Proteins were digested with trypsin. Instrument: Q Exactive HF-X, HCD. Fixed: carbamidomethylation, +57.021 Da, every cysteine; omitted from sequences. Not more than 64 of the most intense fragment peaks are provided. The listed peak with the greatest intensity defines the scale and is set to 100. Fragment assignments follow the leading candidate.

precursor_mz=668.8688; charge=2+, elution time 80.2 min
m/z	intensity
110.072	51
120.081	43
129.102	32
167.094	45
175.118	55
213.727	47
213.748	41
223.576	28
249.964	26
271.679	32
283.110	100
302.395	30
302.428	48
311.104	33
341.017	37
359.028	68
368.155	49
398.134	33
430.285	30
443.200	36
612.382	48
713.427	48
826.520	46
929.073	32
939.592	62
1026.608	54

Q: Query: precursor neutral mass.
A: Applying (m/z − 1.00728) × 2 yields 1335.723 Da.

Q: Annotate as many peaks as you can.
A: 175.118 [y1+], 283.110 [a2+], 311.104 [b2+], 398.134 [b3+], 612.382 [y5+], 713.427 [y6+], 826.520 [y7+], 939.592 [y8+]

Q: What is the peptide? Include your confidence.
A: M(ox)YSIITPNILR
Confidence in the match: almost certain, 99%

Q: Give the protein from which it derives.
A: Complement C3 (C3, P01024), residues 25 to 35.

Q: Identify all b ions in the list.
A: b2 and b3.

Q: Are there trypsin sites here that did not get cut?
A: The peptide contains none.

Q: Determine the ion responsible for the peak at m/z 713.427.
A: m/z 713.427 is identified as y6+, representing the last 6 residues (TPNILR), charge 1+.